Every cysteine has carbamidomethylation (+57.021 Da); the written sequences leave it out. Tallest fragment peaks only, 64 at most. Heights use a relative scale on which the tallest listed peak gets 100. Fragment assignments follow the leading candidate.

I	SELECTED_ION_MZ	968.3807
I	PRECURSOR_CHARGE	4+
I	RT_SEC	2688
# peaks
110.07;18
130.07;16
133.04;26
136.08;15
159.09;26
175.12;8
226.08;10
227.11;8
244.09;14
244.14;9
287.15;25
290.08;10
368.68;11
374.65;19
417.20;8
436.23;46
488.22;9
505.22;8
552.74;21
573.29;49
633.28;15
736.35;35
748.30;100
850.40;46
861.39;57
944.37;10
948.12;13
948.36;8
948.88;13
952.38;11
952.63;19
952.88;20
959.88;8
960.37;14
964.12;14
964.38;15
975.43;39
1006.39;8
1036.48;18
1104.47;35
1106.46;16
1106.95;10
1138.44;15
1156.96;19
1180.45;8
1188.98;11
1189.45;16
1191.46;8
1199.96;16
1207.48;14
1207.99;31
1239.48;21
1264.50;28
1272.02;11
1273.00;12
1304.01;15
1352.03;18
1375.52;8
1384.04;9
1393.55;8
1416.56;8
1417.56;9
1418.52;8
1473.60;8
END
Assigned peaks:
b6: 748.30
b7: 861.39
y5: 573.29
y4: 436.23
y7: 850.40
b8: 975.43
y6: 736.35
b9: 1104.47
y19-64^2+ M+1: 1207.99
b10: 1264.50
immonium C(cam): 133.04
immonium W: 159.09
y5^2+: 287.15
y19^2+: 1239.48
b9^2+: 552.74
precursor-64^4+ M+2: 952.88
y18-64^2+: 1156.96
precursor-64^4+ M+1: 952.63
b6^2+: 374.65
y8: 1036.48
immonium H: 110.07
y21-64^2+: 1352.03
b19^2+: 1199.96
y20^2+: 1304.01
precursor-17^4+ M+1: 964.38
b5: 633.28
immonium Y: 136.08
y17^2+: 1138.44
precursor-17^4+: 964.12
internal QD: 244.09
y19-64^2+: 1207.48
y18^2+: 1188.98
y6^2+: 368.68
precursor-64^4+: 952.38
internal EC: 290.08
b8^2+: 488.22
y21^2+: 1384.04
b2: 244.14
b11-18: 1375.52
y1: 175.12
b2-17: 227.11
b4: 505.22
b11: 1393.55
y18-17^2+: 1180.45
b19-17^2+: 1191.46
Rank 1: SRTCQDINECETTNECREDEM[+15.9949]CWNYHGGFR - secure
Monoisotopic mass: 3869.4981 Da
Error: -1.1 ppm
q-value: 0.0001
Measured neutral mass: 3869.494 Da
Order taken from the database: S1-R2, T3-C4, N14-D19, E20-C22, G27-F29

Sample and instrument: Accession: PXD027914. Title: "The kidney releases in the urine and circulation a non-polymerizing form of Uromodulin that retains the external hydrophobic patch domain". The sample derives from Homo sapiens. Immunoprecipitation with anti-THP+EHP antibody; urea denaturation, TCEP reduction, chloroacetamide alkylation, PNGase F deglycosylation, trypsin/LysC or chymotrypsin digestion, C18 cleanup; Orbitrap Fusion Lumos (CID or EThcD) or Exploris 480 with FAIMS. The sample: material: urine; method: Orbitrap Exploris 480, FAIMS 3 compensation voltages, 180 min gradient. The digest was prepared with trypsin. Dissociation method: HCD.